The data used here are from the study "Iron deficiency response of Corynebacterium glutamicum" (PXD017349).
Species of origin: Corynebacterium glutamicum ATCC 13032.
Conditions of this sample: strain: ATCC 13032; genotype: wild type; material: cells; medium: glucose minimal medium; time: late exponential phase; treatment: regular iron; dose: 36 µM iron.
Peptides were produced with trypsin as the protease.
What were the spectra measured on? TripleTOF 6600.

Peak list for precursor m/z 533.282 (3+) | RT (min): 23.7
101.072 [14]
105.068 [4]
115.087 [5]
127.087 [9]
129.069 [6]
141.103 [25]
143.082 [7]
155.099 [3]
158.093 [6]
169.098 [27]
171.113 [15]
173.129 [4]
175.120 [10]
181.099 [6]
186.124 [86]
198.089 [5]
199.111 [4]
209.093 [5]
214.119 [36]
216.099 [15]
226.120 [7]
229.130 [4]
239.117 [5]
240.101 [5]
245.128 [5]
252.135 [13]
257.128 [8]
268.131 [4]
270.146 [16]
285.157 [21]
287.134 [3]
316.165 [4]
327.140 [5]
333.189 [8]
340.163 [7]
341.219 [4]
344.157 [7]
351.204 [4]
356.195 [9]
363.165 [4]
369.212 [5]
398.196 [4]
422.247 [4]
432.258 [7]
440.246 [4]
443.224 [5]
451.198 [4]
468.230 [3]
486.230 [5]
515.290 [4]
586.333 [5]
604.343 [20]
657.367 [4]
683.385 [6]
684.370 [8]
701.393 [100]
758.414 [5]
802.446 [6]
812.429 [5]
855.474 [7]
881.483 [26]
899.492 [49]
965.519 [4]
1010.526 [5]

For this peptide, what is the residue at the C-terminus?
Arginine (R)

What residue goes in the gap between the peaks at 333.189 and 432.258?
Gap of 99.069 observed, consistent with residue mass 99.068 for valine (V).

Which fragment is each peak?
175.120: y1 | 333.189: y3 | 432.258: y4 | 604.343: y6 | 701.393: y7 | 351.204: y7++ | 802.446: y8 | 899.492: y9 | 214.119: b2 | 285.157: b3 | 356.195: b4 | 443.224: b5 | 158.093: y1-NH3 | 245.128: y2-NH3 | 316.165: y3-NH3 | 515.290: y5-H2O | 586.333: y6-H2O | 683.385: y7-H2O | 684.370: y7-NH3 | 881.483: y9-H2O | 1010.526: y10-NH3 | 268.131: b3-NH3 | 186.124: a2 | 115.087: internal AA-CO | 141.103: internal PA-CO | 143.082: internal AA | 169.098: internal PA | 171.113: internal VA | 198.089: internal SQ-H2O | 216.099: internal SQ | 226.120: internal QP | 252.135: internal TPA-H2O | 270.146: internal TPA | 287.134: internal ASQ | 344.157: internal SQQ | 369.212: internal PATV | 101.072: Imm-Q

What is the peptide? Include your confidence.
NVAASQQPTPATVASR [99%]

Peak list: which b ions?
b2, b3, b4 and b5.

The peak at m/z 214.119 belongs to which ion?
What appears at m/z 214.119 is b2, namely the first 2 residues (NV), charge 1+.

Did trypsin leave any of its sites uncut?
There are none.

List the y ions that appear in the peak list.
y1, y3, y4, y6, y7, y8 and y9.